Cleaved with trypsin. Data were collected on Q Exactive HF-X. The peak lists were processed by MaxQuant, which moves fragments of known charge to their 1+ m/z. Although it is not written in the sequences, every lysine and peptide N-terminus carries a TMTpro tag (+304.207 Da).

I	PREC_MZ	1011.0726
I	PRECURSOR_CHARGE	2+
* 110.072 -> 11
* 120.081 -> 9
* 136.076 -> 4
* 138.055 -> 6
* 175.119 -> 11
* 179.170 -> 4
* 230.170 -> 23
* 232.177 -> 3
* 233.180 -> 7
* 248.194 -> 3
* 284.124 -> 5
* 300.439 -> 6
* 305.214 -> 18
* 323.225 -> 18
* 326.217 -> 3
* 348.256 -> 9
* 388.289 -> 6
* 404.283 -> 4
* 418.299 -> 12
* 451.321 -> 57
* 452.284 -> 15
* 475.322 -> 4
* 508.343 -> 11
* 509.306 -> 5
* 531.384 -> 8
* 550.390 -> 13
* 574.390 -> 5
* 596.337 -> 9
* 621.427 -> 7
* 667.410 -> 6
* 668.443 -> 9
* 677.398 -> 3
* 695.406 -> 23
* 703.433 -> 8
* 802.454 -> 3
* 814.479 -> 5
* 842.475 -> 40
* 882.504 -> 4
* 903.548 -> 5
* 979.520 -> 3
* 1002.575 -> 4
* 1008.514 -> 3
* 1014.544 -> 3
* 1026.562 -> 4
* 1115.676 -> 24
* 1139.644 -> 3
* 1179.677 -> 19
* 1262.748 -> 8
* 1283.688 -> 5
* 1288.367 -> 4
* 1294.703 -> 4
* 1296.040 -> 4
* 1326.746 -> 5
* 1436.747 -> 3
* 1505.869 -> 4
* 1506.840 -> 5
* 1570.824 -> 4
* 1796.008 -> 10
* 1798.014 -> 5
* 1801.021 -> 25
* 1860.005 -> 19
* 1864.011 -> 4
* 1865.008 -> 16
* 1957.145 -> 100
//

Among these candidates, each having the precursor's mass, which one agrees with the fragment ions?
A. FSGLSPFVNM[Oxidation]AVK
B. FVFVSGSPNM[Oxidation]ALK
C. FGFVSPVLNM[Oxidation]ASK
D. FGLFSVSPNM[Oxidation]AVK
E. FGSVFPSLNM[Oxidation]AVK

Choose E, FGSVFPSLNM[Oxidation]AVK. Count the b and y ions that match: 8 for A, 3 for B, 6 for C, 8 for D and 14 for E.

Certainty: 0.99
Annotation: 451.321 [y1+] | 550.390 [y2+] | 621.427 [y3+] | 882.504 [y5+] | 1179.677 [y8+] | 1326.746 [y9+] | 452.284 [b1+] | 509.306 [b2+] | 596.337 [b3+] | 695.406 [b4+] | 842.475 [b5+] | 1026.562 [b7+] | 1139.644 [b8+] | 1570.824 [b12+] | 1115.676 [y8-CH4SO+] | 1262.748 [y9-CH4SO+] | 1505.869 [y12-CH4SO+] | 677.398 [b4-H2O+] | 1506.840 [b12-CH4SO+] | 667.410 [a4+] | 814.479 [a5+] | 120.081 [immonium F] | 305.214 [whole tag]